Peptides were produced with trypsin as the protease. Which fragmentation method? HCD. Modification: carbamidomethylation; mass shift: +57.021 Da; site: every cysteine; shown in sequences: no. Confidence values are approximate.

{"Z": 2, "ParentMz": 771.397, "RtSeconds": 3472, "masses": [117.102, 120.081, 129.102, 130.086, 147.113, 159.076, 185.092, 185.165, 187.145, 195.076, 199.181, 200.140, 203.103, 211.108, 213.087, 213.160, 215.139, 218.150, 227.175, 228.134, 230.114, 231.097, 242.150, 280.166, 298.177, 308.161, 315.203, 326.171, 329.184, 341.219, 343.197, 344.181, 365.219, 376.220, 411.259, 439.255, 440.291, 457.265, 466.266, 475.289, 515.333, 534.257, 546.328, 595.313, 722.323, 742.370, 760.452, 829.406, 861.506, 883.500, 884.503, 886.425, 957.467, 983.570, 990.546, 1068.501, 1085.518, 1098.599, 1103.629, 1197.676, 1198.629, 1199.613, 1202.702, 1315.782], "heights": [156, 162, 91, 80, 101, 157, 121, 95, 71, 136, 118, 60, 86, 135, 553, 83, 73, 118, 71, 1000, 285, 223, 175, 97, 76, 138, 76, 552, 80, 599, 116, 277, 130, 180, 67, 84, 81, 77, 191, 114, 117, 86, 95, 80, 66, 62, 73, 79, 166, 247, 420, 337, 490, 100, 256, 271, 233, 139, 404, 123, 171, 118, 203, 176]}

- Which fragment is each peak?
  147.113 -> y1, 218.150 -> y2, 365.219 -> y3, 466.266 -> y4, 595.313 -> y5, 742.370 -> y6, 829.406 -> y7, 886.425 -> y8, 957.467 -> y9, 1085.518 -> y10, 231.097 -> b2, 344.181 -> b3, 457.265 -> b4, 129.102 -> y1-18, 130.086 -> y1-17, 200.140 -> y2-18, 1068.501 -> y10-17, 534.257 -> y10-18^2, 213.087 -> b2-18, 326.171 -> b3-18, 439.255 -> b4-18, 203.103 -> a2, 120.081 -> F immonium

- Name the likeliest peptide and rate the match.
  ETLLQAGSFETFAK
How sure: 99%
Probably co-isolated: VQLVIETTLAVAGTK/2 at m/z 771.96, with 228.134 -> b2, 341.219 -> b3, 376.220 -> y4, 475.289 -> y5, 546.328 -> y6, 760.452 -> y8, 861.506 -> y9, 884.503 -> b8, 990.546 -> y10, 1103.629 -> y11, 1202.702 -> y12, 1315.782 -> y13